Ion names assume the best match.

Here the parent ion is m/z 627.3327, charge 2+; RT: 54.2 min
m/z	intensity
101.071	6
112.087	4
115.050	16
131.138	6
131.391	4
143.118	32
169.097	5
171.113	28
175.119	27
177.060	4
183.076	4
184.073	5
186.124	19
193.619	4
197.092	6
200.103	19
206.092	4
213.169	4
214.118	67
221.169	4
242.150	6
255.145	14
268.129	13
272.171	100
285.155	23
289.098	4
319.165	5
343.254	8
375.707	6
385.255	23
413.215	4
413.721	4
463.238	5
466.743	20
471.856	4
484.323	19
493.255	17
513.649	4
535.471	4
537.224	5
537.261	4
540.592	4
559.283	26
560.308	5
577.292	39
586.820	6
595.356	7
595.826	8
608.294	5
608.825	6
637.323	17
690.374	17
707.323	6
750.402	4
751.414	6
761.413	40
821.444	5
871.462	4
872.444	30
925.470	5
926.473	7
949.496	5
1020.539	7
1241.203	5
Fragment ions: 112.087 (immonium R-NH3) | 175.119 (y1) | 319.165 (b2-H2O)
Proposed sequence: (+43.01)-RHRALNSSNR [60%]
Precursor neutral mass: 1252.651 Da

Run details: The sample material stems from Homo sapiens. Recorded for this sample: strain: U1810; material: lung cancer cell line cells; time: 32 h after transfection; method: TMT-10plex, HiRIEF, Q Exactive. Spectra were acquired by HCD fragmentation.